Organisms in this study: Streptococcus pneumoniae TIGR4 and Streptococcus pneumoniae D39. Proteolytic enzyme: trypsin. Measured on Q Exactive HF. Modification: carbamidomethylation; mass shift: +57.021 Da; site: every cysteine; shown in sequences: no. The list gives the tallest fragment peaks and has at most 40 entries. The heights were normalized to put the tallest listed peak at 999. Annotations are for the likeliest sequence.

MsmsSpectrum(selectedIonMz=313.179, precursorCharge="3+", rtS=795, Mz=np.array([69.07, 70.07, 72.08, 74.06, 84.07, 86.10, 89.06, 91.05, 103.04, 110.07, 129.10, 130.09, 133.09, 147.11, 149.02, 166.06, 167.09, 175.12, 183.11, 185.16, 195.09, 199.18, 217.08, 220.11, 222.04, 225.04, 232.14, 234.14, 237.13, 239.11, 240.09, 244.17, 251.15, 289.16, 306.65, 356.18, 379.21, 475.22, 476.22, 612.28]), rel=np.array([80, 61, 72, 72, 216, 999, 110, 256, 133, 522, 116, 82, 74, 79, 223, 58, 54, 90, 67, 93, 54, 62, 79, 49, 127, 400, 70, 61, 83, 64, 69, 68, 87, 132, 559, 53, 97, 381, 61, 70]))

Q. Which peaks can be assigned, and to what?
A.
immonium L/I	86.10
y5++	306.65
immonium H	110.07
y4+	475.22
y2+	289.16
y1+	175.12
internal VH	237.13
immonium V	72.08
y5+	612.28
a2+	199.18
internal HG-CO	167.09
internal HG	195.09
y6++	356.18

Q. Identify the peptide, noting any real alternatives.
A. IIVHGENR, probability 0.99